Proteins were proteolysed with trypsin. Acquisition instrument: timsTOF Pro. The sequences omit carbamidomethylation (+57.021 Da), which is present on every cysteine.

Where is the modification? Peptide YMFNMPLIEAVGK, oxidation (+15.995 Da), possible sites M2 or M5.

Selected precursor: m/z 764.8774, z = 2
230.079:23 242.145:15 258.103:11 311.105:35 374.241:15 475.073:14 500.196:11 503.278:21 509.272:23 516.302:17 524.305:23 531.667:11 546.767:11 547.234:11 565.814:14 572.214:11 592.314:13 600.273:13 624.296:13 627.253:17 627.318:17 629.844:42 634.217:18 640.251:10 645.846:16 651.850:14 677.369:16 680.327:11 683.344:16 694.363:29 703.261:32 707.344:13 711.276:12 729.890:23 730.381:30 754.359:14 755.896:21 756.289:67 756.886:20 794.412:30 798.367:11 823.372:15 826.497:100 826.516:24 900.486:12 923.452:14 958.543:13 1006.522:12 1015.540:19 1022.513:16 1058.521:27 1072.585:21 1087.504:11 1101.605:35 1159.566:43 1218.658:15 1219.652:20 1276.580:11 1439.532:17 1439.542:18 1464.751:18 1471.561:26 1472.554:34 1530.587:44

Site = M2; peptide = YM(+15.99)FNMPLIEAVGK. b(2) at 311.105, b(4) at 572.214 and y(11) at 1218.658 can be explained by M2 but not by M5.

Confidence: almost certain
Assigned peaks:
  374.241 y(4)
  503.278 y(5)
  826.497 y(8)
  1218.658 y(11)
  683.344 y(12)^2+
  311.105 b(2)
  572.214 b(4)
  703.261 b(5)
  1219.652 y(11) iso1